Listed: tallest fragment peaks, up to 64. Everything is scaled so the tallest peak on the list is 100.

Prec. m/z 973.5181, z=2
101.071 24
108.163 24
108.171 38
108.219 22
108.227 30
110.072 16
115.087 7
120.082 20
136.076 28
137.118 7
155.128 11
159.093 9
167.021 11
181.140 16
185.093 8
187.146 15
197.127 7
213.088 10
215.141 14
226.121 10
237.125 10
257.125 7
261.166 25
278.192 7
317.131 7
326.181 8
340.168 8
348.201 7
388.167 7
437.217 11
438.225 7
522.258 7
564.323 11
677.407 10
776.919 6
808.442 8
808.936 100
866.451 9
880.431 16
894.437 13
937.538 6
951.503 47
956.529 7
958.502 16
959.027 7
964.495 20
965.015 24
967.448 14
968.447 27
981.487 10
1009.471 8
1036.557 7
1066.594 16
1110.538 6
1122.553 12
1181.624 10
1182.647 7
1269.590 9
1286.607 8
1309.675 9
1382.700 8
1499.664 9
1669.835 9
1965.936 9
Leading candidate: TLDSWR[Label:13C(6)]DEFLIQASPR[Label:13C(6)]
Confidence: 99%
Lower-ranked matches: none in contention
PTMs: a heavy SILAC label on R6 and a heavy SILAC label on R16
Elemental formula: C74[13C]12H132N24O27
Calculated monoisotopic mass: 1945.0096 Da
Precursor mass error: +6.2 ppm
Matched intensity: 39%
Protein's organism: Homo sapiens
Stretches of unproven order: T1-L2, S4-R6, F9-L10, Q12-S14
Fragment matches:
101.07: Q immonium
120.08: F immonium
159.09: W immonium
181.14: y_1
187.15: a_2
197.13: b_2-H2O
215.14: b_2
261.17: y_2-NH3
278.19: y_2
348.20: y_3-NH3
564.32: y_5
677.41: y_6
808.94: y_13 2+
866.45: y_14 2+
880.43: b_7
965.02: parent-NH3 2+
1009.47: b_8
1066.59: y_9
1181.62: y_10
1382.70: b_11

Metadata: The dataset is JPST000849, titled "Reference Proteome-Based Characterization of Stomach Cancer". Sample species: Homo sapiens. Recorded for this sample: strain: SNU-16; material: cells; health: stomach cancer; fraction: fraction 6. Digest: trypsin. MS2 spectra: HCD, acquired on Q Exactive.